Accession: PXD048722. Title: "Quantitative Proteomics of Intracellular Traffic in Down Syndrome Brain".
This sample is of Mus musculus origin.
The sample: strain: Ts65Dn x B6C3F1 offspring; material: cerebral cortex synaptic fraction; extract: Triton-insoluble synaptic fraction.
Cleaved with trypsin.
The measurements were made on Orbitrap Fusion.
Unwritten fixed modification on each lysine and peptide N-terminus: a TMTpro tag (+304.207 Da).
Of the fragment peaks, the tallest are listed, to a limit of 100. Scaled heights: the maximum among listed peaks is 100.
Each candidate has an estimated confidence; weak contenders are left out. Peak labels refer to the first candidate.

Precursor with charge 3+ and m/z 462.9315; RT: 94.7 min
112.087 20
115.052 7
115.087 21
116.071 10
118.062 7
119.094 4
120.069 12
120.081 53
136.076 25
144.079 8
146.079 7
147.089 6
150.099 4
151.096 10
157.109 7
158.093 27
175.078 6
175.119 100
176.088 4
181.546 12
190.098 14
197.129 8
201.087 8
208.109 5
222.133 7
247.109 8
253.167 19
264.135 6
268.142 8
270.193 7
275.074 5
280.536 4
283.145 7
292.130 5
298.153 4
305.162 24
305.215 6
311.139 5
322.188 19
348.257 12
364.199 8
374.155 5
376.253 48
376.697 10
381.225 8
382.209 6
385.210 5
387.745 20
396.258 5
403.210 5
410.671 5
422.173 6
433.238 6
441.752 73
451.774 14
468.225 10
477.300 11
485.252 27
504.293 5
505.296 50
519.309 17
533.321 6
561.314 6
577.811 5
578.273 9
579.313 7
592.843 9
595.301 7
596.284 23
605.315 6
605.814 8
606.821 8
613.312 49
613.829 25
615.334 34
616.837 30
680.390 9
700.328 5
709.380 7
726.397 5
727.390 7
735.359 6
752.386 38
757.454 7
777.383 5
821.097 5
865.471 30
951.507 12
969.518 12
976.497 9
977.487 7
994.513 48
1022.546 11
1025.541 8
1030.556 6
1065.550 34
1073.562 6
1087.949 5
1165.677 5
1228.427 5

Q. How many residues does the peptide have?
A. The peptide has 8 residues.

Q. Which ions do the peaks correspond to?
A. 175.119 y1 | 322.188 y2 | 485.252 y3 | 613.312 y4 | 385.210 y5++ | 441.752 y6++ | 376.253 b1 | 505.296 b2 | 387.745 b4++ | 451.774 b5++ | 157.109 y1-H2O | 158.093 y1-NH3 | 305.162 y2-NH3 | 468.225 y3-NH3 | 595.301 y4-H2O | 596.284 y4-NH3 | 752.386 y5-NH3 | 376.697 y5-NH3++ | 865.471 y6-NH3 | 433.238 y6-NH3++ | 994.513 y7-NH3 | 757.454 b4-NH3 | 348.257 a1 | 477.300 a2 | 264.135 QY-CO internal | 270.193 LR internal | 283.145 YF-CO internal | 292.130 QY internal | 311.139 YF internal | 561.314 LRQY internal | 112.087 immonium R-NH3 | 120.081 immonium F | 136.076 immonium Y | 305.215 cleaved tag

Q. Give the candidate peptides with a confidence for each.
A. AELRQYFR
Est. probability: 99%

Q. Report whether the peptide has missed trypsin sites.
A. Yes; the enzyme missed 1, after R4.